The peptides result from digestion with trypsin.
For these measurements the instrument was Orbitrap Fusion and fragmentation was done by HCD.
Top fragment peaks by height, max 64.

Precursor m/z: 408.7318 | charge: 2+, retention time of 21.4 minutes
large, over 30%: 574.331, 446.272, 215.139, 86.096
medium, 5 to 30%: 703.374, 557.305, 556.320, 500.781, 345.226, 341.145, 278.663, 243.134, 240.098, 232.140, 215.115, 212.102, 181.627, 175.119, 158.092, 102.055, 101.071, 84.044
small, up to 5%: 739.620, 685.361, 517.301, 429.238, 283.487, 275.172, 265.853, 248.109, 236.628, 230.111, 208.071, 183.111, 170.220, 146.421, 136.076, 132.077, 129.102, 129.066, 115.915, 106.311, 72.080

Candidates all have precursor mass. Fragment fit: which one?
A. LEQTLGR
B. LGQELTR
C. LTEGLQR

Answer: A
In terms of matched b and y ions, the counts are 7 for A, 2 for B and 3 for C.

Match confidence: very strong, 99%
Matched peaks: imm L/I = 86.096 | y5 = 574.331 | a2 = 215.139 | y4 = 446.272 | y6 = 703.374 | y2 = 232.140 | y5-H2O = 556.320 | imm E-H2O = 84.044 | y5-NH3 = 557.305 | b2 = 243.134 | imm E = 102.055 | y5-H2O++ = 278.663 | y1 = 175.119 | y3 = 345.226 | imm Q = 101.071 | y2-NH3 = 215.115 | y1-NH3 = 158.092 | y6-H2O = 685.361